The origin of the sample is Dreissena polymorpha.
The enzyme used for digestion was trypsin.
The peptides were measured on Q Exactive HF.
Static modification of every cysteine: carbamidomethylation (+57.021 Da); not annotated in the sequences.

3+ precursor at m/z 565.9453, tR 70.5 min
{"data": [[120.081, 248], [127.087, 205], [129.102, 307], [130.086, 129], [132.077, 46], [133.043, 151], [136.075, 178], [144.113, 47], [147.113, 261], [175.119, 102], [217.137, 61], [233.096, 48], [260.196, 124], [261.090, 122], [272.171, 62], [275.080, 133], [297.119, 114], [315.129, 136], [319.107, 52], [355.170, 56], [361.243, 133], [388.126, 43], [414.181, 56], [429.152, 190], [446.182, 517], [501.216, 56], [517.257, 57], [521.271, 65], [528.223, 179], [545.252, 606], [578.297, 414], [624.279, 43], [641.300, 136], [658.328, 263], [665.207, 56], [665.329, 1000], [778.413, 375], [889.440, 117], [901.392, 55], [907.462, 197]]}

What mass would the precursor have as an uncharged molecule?
Take the m/z, subtract 1.00728, multiply what remains by 3, and you get 1694.814 Da.

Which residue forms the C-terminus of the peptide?
Lysine, written K.

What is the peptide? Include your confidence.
{"NCK[Carbamyl]VLMELSGCTLK": 0.90}

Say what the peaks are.
665.329 → y6+
545.252 → b4+
446.182 → b3+
578.297 → y5+
778.413 → y7+
129.102 → y1-H2O+
658.328 → b5+
147.113 → y1+
907.462 → y8+
429.152 → b3-NH3+
528.223 → b4-NH3+
133.043 → Imm-C(cam)
641.300 → b5-NH3+
275.080 → b2+
361.243 → y3+
130.086 → y1-NH3+
260.196 → y2+
261.090 → internal ME
889.440 → y8-H2O+
521.271 → y4+
517.257 → a4+
901.392 → b7-NH3+
319.107 → internal GCT
233.096 → internal ME-CO

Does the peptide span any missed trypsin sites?
None present.

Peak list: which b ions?
b2, b3, b4 and b5.

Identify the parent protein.
Vitellogenin domain-containing protein (DPMN_192633, A0A9D4BFA6), residues 86 to 99.

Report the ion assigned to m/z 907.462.
You are looking at y8+ at m/z 907.462, which corresponds to the last 8 residues (ELSGCTLK), charge 1+.